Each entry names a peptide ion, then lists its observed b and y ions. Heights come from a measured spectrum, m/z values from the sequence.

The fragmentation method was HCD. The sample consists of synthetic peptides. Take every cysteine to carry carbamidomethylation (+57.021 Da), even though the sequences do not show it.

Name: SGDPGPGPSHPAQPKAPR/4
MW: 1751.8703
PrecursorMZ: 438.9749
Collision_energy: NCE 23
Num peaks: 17
145.061 11 b2
260.088 21 b3
284.682 1 y5^2
395.888 2 y11^3
414.162 1 b5
414.895 2 y12^3
432.756 10 y8^2
447.246 27 y13^3
466.253 21 y14^3
498.604 100 y15^3
536.946 11 y16^3
555.953 2 y17^3
568.357 3 y5
593.328 4 y11^2
621.839 4 y12^2
670.365 6 y13^2
698.876 6 y14^2

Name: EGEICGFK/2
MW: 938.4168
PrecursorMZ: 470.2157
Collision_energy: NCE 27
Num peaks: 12
147.113 12 y1
187.071 3 b2
256.120 2 y4^2
294.181 7 y2
312.662 7 y5^2
316.114 3 b3
351.203 43 y3
405.694 1 y7^2
511.233 100 y4
624.317 31 y5
753.360 8 y6
810.381 7 y7

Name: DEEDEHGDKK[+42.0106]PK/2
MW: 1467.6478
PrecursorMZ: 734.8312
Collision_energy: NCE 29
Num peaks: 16
244.166 100 y2
245.077 26 b2
414.271 20 y3
426.240 21 y7^2
489.146 12 b4
490.762 25 y8^2
542.366 28 y4
548.275 21 y9^2
612.796 26 y10^2
677.318 27 y11^2
714.414 38 y6
755.248 10 b6
851.473 19 y7
927.296 30 b8
1055.391 12 b9
1225.497 26 b10

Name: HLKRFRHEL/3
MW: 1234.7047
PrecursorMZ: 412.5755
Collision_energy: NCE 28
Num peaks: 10
132.102 3 y1
251.150 10 b2
268.177 2 b4^2
398.203 4 y3
419.762 7 b6^2
488.291 3 b7^2
493.288 60 y7^2
549.830 100 y8^2
552.812 2 b8^2
701.373 3 y5

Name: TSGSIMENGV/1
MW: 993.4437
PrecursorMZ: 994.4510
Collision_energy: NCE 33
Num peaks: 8
175.108 14 y2
189.087 28 b2
246.108 17 b3
289.151 41 y3
333.140 100 b4
446.225 48 b5
577.265 14 b6
706.308 12 b7

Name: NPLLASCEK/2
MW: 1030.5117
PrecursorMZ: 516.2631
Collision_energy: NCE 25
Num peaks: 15
147.113 4 y1
212.103 22 b2
276.155 3 y2
325.187 45 b3
354.173 1 y6^2
410.715 6 y7^2
436.186 6 y3
438.271 18 b4
459.242 71 y8^2
509.308 6 b5
523.218 37 y4
594.255 100 y5
707.339 93 y6
820.423 29 y7
917.476 3 y8

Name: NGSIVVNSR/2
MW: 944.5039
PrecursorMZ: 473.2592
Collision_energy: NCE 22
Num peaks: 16
172.072 23 b2
259.104 25 b3
262.151 3 y2
287.669 2 y5^2
344.211 3 y6^2
372.188 13 b4
376.194 17 y3
387.727 1 y7^2
416.238 2 y8^2
471.256 9 b5
475.262 54 y4
570.325 2 b6
574.331 100 y5
687.415 53 y6
774.447 18 y7
831.468 5 y8

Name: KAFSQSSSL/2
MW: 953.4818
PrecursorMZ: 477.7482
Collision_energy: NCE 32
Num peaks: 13
132.102 75 y1
200.139 4 b2
219.134 100 y2
281.653 9 b5^2
306.166 5 y3
347.208 19 b3
393.198 4 y4
434.240 15 b4
521.257 4 y5
562.298 25 b5
649.330 20 b6
736.362 23 b7
823.394 34 b8

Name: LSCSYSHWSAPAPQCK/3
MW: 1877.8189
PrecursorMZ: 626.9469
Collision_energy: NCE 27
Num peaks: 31
147.113 4 y1
201.123 27 b2
266.631 4 y4^2
307.143 11 y2
350.676 39 y6^2
361.154 3 b3
386.195 4 y7^2
418.174 2 b7^2
435.202 2 y3
511.213 2 b8^2
532.255 57 y4
554.729 3 b9^2
590.248 4 b10^2
591.280 7 y10^2
603.292 8 y5
634.796 7 y11^2
638.774 2 b11^2
700.345 69 y6
716.327 12 y12^2
759.843 41 y13^2
771.382 14 y7
835.340 4 b7
839.859 87 y14^2
858.414 21 y8
883.375 100 y15^2
1021.420 2 b8
1044.493 12 y9
1108.452 3 b9
1179.489 10 b10
1181.552 4 y10
1268.584 3 y11

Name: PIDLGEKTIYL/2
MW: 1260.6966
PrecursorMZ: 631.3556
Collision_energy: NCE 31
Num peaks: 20
132.102 23 y1
211.144 43 b2
295.165 71 y2
326.171 100 b3
427.735 13 b8^2
439.255 22 b4
484.277 6 b9^2
496.277 5 b5
565.808 5 b10^2
625.319 22 b6
637.392 16 y5
753.414 17 b7
766.435 6 y6
823.456 27 y7
854.462 31 b8
936.540 14 y8
967.546 37 b9
1051.567 45 y9
1130.609 9 b10
1164.651 11 y10

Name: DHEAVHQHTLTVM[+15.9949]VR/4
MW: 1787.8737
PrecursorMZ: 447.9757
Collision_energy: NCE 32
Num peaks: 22
127.050 3 b2^2
175.119 79 y1
253.093 67 b2
260.649 7 y4^2
274.187 39 y2
318.811 16 b8^3
345.154 4 b6^2
352.493 24 b9^3
382.136 28 b3
409.183 8 b7^2
421.223 100 y3
453.173 34 b4
477.712 54 b8^2
520.291 51 y4
528.236 48 b9^2
552.241 25 b5
584.778 10 b10^2
621.339 80 y5
635.302 9 b11^2
689.300 14 b6
734.423 8 y6
817.359 15 b7